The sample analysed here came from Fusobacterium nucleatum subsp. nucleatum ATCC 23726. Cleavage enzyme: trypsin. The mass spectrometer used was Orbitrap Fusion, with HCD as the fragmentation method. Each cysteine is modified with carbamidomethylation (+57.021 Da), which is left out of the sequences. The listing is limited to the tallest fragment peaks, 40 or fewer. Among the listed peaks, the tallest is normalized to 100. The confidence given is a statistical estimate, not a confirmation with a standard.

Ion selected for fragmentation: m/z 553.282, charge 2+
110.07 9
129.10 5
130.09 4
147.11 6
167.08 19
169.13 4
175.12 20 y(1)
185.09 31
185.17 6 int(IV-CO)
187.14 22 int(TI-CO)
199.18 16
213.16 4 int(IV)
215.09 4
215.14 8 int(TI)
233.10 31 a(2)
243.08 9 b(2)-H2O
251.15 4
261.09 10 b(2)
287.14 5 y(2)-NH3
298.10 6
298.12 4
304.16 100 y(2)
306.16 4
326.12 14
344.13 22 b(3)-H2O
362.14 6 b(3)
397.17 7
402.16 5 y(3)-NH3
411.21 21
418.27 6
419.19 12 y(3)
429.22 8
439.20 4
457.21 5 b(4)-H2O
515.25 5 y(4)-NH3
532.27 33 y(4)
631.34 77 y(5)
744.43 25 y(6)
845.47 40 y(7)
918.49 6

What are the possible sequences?
EMTIVLDER
Reliability: almost certain

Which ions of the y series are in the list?
y1, y2, y3, y4, y5, y6 and y7.

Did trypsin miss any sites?
Zero.

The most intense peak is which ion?
The ion at m/z 304.16 is y(2), corresponding to the last 2 residues (ER), charge 1+.